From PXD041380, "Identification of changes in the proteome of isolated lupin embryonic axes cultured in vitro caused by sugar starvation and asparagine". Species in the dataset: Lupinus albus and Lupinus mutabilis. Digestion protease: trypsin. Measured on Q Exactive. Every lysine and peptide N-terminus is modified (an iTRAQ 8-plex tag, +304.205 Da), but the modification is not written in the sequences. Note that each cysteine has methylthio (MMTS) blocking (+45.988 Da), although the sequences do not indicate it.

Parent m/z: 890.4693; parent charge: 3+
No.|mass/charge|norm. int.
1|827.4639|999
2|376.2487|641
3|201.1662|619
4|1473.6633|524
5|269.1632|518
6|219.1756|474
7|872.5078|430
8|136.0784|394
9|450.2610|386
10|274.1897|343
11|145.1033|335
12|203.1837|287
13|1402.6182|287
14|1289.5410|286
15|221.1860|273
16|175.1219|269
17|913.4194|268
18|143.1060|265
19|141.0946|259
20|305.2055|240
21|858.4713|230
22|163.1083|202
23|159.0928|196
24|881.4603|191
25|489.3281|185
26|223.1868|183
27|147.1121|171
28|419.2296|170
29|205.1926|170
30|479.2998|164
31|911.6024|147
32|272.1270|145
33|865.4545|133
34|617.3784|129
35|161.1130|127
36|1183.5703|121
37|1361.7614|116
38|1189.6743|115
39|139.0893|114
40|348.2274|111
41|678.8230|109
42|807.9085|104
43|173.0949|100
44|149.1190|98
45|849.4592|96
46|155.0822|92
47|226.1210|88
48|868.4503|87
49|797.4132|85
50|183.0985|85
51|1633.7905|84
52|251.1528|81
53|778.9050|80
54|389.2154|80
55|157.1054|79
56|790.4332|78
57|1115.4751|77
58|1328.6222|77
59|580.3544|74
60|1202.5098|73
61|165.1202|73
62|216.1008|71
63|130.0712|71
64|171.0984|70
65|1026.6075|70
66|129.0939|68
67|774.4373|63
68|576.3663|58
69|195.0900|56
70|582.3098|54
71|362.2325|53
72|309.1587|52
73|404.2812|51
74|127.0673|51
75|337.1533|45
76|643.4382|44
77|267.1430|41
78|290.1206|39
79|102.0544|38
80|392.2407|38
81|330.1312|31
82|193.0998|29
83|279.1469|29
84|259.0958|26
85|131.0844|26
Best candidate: AIFQKAISSSDAYNDQFR (prob. 99%)
Modifications: only the fixed ones
Monoisotopic mass: 2668.4070 Da
Precursor mass error: -7.8 ppm
Explained intensity: 21%
Backbone bonds with an ion: 9 of 17
Specificity: one end was not made by the enzyme
Assignments:
m/z 136.0784: imm(Y)
m/z 175.1219: y1
m/z 376.2487: b1
m/z 489.3281: b2
m/z 913.4194: y7
m/z 1115.4751: y9
m/z 1202.5098: y10
m/z 1289.5410: y11
m/z 1402.6182: y12
m/z 1473.6633: y13